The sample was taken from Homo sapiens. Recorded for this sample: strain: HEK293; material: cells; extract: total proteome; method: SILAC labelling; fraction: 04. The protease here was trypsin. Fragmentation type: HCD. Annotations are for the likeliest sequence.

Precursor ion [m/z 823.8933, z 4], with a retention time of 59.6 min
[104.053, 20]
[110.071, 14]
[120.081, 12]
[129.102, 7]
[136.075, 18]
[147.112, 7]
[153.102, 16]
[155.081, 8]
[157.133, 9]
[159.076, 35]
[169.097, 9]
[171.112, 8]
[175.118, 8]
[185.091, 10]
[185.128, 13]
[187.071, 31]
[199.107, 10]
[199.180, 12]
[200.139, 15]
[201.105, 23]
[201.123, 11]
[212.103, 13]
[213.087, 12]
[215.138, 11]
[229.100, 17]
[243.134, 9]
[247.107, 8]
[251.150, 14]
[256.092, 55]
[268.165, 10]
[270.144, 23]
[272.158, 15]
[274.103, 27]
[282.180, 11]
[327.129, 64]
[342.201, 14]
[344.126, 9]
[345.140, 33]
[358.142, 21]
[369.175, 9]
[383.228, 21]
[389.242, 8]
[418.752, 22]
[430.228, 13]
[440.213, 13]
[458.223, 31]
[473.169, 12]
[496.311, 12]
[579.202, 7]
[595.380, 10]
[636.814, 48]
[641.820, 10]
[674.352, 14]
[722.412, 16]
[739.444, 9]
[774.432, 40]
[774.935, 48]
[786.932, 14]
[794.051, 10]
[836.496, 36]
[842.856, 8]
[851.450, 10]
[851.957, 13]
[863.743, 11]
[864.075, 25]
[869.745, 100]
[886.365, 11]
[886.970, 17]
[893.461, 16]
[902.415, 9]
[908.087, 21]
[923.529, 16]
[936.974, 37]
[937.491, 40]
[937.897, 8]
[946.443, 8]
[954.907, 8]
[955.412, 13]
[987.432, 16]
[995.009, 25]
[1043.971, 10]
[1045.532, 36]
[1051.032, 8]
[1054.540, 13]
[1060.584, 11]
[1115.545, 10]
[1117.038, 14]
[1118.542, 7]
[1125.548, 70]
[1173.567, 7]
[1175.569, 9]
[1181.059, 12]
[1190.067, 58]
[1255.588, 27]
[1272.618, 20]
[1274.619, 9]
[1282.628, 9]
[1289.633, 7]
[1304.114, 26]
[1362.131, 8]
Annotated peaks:
104.05 imm(M)
110.07 imm(H)
157.13 internal AL-CO
159.08 a2+
169.10 internal PA
175.12 y1+
185.09 internal SP
185.13 internal AL
187.07 b2+
201.11 internal PM-CO
201.12 internal SL
213.09 internal DP
229.10 internal PM
256.09 b3-H2O+
272.16 internal SAL
274.10 b3+
327.13 b4-H2O+
342.20 internal LLD
344.13 internal DPM
345.14 b4+
358.14 internal PME
418.75 y8++
430.23 a5+
440.21 b5-H2O+
458.22 b5+
473.17 internal DPME
722.41 y13++
739.44 y7+
786.93 y14++
836.50 y8+
851.45 y15++
851.96 y15++ isotope
869.75 y23+++
886.97 y16++
923.53 y9+
937.49 y17++
995.01 y18++
1045.53 y19++
1060.58 y10+
1117.04 y20-NH3++
1125.55 y20++
1181.06 y21-H2O++
1190.07 y21++
1255.59 y22++
1304.11 y23++
Proposed peptide: DASALLDPMEC[+57.0215]TDTAEEQRVHSPPASLVPR [firm]
Modified residues: carbamidomethylation on C11
Intensity explained: 59%
From protein: Mini-chromosome maintenance complex-binding protein (MCMBP, Q9BTE3)
Organism: Homo sapiens
Observed mass: 3291.544 Da
Residues the ladder does not order: D1-A2, L6-D7, Q18-V20, P24-P29